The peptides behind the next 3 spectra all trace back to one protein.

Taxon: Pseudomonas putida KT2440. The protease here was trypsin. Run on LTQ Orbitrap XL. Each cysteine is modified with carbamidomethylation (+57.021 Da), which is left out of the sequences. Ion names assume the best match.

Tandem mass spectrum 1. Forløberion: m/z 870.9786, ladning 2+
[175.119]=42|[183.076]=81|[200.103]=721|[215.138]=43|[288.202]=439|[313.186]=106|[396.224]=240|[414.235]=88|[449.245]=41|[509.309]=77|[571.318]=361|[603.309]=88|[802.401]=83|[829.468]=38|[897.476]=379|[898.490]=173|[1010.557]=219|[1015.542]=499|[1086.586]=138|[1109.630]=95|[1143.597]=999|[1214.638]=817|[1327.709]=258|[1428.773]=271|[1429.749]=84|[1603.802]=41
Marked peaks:
175.119	y1 +R
288.202	y2 +L
603.309	y5 +AED
829.468	y7 +LL
1015.542	y9 +GE
1086.586	y10 +A
1143.597	y11 +G
1214.638	y12 +A
1327.709	y13 +L
1428.773	y14 +T
200.103	b2 +AQ
313.186	b3 +L
414.235	b4 +T
183.076	b2-NH3
396.224	b4-H2O
509.309	b5-H2O
215.138	internal-LT
Assignment: AQLTLAGAGELLAEDLR
Estimated probability: 99%

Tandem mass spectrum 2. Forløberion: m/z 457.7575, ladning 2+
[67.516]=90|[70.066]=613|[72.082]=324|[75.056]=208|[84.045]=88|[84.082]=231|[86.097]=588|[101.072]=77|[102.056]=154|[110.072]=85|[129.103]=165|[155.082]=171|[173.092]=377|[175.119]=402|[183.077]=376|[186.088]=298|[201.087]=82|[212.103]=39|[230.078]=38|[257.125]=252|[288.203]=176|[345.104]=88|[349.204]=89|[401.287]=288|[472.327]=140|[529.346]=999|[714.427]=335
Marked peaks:
175.119	y1 +R
288.203	y2 +L
401.287	y3 +L
472.327	y4 +A
529.346	y5 +G
714.427	y7 +GQ
201.087	b2 +EA
349.204	y7-NH3++
183.077	b2-H2O
102.056	a1
173.092	a2
186.088	internal-GQ
257.125	internal-AGQ
84.045	imm. E-H2O
86.097	imm. L/I
101.072	imm. Q
Assignment: EAGQGALLR
Estimated probability: 99%

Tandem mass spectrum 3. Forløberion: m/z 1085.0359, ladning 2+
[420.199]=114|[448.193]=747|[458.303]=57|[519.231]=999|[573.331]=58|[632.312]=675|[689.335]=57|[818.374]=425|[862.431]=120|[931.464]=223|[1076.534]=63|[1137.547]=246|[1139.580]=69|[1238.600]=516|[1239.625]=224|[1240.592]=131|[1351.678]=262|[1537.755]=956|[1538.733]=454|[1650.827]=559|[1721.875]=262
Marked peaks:
458.303	y4
573.331	y5 +D
862.431	y8 +SSD
1137.547	y11 +GAF
1238.600	y12 +T
1351.678	y13 +I
1537.755	y15 +GE
1650.827	y16 +L
1721.875	y17 +A
448.193	b4
519.231	b5 +A
632.312	b6 +L
689.335	b7 +G
818.374	b8 +E
931.464	b9 +I
420.199	a4
1076.534	prec-NH3++
Assignment: (-17.03)-QAQHALGEITGAFSSDDLLGR
Estimated probability: 99%

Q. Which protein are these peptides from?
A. tRNA modification GTPase MnmE (mnmE, P0A175).

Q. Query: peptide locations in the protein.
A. EAGQGALLR (206-214), AQLTLAGAGELLAEDLR (410-426), QAQHALGEITGAFSSDDLLGR (427-447).

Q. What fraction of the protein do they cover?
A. Covered: 47 of 456 residues = 10%.